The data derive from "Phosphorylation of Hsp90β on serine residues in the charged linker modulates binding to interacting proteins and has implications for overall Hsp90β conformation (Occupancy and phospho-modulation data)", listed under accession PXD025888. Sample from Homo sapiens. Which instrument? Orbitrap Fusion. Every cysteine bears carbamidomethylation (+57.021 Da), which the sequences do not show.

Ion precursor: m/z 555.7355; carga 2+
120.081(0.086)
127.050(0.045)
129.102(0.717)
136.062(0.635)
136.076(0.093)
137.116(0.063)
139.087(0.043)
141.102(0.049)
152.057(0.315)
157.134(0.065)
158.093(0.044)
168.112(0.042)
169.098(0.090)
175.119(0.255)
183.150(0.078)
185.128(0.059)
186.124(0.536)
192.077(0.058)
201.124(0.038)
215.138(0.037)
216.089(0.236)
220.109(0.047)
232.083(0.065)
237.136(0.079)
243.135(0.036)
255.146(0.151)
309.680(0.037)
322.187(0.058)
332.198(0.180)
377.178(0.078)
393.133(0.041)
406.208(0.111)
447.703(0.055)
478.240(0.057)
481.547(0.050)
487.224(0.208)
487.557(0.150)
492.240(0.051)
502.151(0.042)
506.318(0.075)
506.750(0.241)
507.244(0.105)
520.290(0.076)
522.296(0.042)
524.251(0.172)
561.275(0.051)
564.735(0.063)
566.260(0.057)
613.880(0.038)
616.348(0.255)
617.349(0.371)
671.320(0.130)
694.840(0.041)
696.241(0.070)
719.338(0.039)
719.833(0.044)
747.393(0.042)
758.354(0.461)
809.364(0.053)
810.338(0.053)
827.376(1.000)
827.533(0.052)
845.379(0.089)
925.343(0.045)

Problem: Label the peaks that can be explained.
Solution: 175.119 (y1 +R) | 377.178 (y3 +SD) | 524.251 (y4 +F) | 671.320 (y5 +F) | 758.354 (y6 +S) | 925.343 (y7 +S(ph)) | 186.124 (b2 +GK) | 158.093 (y1-NH3) | 827.376 (y7-H3PO4) | 478.240 (y8-H3PO4 2+) | 168.112 (b2-H2O) | 169.098 (b2-NH3) | 255.146 (b3-H3PO4) | 506.750 (precursor-H3PO4 2+) | 120.081 (immonium F) | 507.244 (precursor-H3PO4 2+ 13C)

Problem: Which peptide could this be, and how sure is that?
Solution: GKS(ph)SFFSDR
Certainty: confident

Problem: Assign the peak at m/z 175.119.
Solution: What appears at m/z 175.119 is y1, namely the last residue (R), charge 1+.

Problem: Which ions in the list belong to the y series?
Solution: y1, y3, y4, y5, y6 and y7.

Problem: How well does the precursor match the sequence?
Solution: Calc. m/z 555.7344, error +1.9 ppm.

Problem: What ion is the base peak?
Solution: At m/z 827.376 the ion is y7-H3PO4, which denotes the last 7 residues (SSFFSDR), charge 1+ after loss of phosphoric acid.